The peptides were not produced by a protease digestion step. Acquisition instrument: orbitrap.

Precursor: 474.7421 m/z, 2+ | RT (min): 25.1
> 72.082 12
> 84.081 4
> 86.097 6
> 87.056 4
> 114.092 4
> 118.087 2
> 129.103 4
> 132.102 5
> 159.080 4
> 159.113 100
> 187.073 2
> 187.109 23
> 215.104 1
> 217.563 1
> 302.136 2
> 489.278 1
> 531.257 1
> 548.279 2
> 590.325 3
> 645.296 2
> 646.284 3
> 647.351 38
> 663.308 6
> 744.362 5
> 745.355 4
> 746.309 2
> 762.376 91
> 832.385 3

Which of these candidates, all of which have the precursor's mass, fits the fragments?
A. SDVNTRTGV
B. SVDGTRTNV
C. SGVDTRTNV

Answer: B

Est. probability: 0.99
Ion assignments: V immonium = 72.082; N immonium = 87.056; y1+ = 118.087; a2+ = 159.113; b2+ = 187.109; y2-NH3+ = 215.104; b3+ = 302.136; y4+ = 489.278; y5+ = 590.325; y6+ = 647.351; y7-H2O+ = 744.362; y7-NH3+ = 745.355; y7+ = 762.376